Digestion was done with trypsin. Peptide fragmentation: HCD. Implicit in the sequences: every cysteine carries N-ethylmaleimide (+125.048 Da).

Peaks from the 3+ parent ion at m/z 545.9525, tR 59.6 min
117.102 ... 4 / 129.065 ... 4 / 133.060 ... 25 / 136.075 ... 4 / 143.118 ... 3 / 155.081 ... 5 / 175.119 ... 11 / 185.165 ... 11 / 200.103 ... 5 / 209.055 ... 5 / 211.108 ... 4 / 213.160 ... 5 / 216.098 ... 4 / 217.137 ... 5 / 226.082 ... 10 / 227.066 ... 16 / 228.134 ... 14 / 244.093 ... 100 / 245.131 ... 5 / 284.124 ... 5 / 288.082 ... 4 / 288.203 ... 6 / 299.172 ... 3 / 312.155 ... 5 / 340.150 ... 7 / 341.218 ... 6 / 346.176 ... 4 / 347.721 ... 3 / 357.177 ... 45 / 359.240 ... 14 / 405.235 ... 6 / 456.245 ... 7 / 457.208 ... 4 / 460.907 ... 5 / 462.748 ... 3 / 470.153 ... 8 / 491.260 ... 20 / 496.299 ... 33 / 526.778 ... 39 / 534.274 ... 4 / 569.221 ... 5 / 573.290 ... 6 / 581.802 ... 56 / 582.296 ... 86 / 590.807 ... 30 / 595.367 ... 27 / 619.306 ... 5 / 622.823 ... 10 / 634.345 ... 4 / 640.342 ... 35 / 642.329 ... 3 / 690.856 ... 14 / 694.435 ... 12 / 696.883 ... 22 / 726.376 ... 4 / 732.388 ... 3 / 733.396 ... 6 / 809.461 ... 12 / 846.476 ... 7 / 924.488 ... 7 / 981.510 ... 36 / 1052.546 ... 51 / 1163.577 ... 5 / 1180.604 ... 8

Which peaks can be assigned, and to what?
- 175.12: y1 +R
- 288.20: y2 +I
- 359.24: y3 +A
- 496.30: y4 +H
- 595.37: y5 +V
- 694.44: y6 +V
- 347.72: y6 2+
- 809.46: y7 +D
- 405.24: y7 2+
- 924.49: y8 +D
- 462.75: y8 2+
- 981.51: y9 +G
- 491.26: y9 2+
- 1052.55: y10 +A
- 526.78: y10 2+
- 1180.60: y11 +Q
- 590.81: y11 2+
- 640.34: y12 2+ +V
- 696.88: y13 2+ +L
- 244.09: b2 +DQ
- 357.18: b3 +L
- 456.25: b4 +V
- 1163.58: y11-NH3
- 581.80: y11-H2O 2+
- 582.30: y11-NH3 2+
- 226.08: b2-H2O
- 227.07: b2-NH3
- 340.15: b3-NH3
- 216.10: a2
- 129.07: AG internal
- 185.17: LV-CO internal
- 200.10: QA internal
- 213.16: LV internal
- 228.13: VQ internal
- 288.08: GDD internal
- 299.17: VQA internal
- 341.22: QLV internal

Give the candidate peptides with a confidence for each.
DQLVQAGDDVVHAIR (prob. 99%)

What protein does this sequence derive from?
RHTO0S06e11364g1_1 (RHTO0S_06e11364g, A0A061AXF7, Rhodotorula toruloides), residues 433 to 447 (shared; other genes: 2).